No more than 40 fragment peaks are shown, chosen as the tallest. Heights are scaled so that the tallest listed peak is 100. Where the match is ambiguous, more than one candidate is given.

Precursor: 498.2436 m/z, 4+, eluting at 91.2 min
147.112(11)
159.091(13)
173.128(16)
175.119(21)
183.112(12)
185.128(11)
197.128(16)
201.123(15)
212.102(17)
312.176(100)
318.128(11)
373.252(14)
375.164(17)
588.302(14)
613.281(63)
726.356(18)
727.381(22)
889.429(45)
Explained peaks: {"Imm-W": 159.091, "y_1": 175.119, "int(PN)": 212.102, "y_2": 312.176, "int(PNY)": 375.164, "y_4": 613.281, "y_5": 726.356, "b_7": 727.381, "y_6": 889.429}
Interpretation: KLNQGADPNYYIWDHR - strong, 90%
Mods: none
Theoretical neutral mass: 1988.9493 Da
Error: -2.0 ppm
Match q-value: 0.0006
Protein: Saccharolysin (PRD1, P25375)
Protein positions: 345-360
Precursor neutral mass: 1988.945 Da
Order not shown by the fragments: K1-D7, P8-Y10, W13-D14

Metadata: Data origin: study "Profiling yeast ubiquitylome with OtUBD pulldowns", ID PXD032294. Sample from Saccharomyces cerevisiae. Conditions of this sample: material: whole cell lysate, affinity pulldown eluate; medium: YPD; time: mid-exponential phase. The digesting enzyme was trypsin. Mass spectrometer: Q Exactive.